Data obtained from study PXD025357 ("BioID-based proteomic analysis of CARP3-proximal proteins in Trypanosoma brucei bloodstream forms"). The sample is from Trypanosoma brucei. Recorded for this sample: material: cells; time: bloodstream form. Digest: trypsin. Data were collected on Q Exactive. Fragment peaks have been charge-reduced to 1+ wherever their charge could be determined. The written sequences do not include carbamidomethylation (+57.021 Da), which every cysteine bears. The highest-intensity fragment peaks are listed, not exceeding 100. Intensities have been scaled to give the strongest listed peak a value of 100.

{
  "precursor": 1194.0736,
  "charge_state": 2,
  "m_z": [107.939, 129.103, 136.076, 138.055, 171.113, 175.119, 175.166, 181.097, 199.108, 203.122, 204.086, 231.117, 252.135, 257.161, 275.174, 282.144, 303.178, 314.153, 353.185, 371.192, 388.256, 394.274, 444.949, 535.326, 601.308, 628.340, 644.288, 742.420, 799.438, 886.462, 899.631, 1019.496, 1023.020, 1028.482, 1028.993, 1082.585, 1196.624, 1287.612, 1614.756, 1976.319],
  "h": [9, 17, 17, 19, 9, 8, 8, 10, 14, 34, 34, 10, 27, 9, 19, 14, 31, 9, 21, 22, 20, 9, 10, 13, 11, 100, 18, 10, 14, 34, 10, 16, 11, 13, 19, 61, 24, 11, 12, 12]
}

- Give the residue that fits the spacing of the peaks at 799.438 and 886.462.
  The separation is 87.024, consistent with serine (S) at residue mass 87.032.

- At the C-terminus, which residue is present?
  It is lysine (K).

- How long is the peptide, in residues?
  22 residues long.

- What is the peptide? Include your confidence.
  MVTPTATASDTDNPVSTYFLQK
Match confidence: 0.99

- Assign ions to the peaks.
  129.103: y1-H2O, 136.076: imm Y, 203.122: a2, 231.117: b2, 257.161: y2-H2O, 275.174: y2, 314.153: b3-H2O, 371.192: internal TPTA, 388.256: y3, 535.326: y4, 601.308: b6, 799.438: y6, 886.462: y7, 1019.496: y19-H2O++, 1028.482: y19++, 1028.993: y19++ iso1, 1082.585: y9, 1196.624: y10, 1614.756: y14